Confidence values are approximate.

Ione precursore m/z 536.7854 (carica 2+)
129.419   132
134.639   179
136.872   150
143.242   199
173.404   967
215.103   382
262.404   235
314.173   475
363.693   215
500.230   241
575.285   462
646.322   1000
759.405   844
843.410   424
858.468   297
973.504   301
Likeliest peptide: VDVLAQ[Deamidated]EAAR, probable, 95%
Formula: C45H77N13O17
Calculated monoisotopic mass: 1071.5560 Da
Precursor mass error: +0.2 ppm
Explained intensity: 58%
Bond coverage: 5 of 9
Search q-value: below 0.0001
Protein: ribonuclease H (rnhA, A0A0D8FYI5)
Precursor neutral mass: 1071.556 Da
Ion assignments:
mz,ion
575.285,y(5)
646.322,y(6)
759.405,y(7)
858.468,y(8)
973.504,y(9)
215.103,b(2)
314.173,b(3)

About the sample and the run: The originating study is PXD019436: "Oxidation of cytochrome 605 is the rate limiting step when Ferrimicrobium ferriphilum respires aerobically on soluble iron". The sample was prepared from Ferrimicrobium acidiphilum DSM 19497. Recorded for this sample: strain: DSM 19497; material: cells. enzyme=trypsin. Run on Orbitrap Fusion, fragmented with HCD.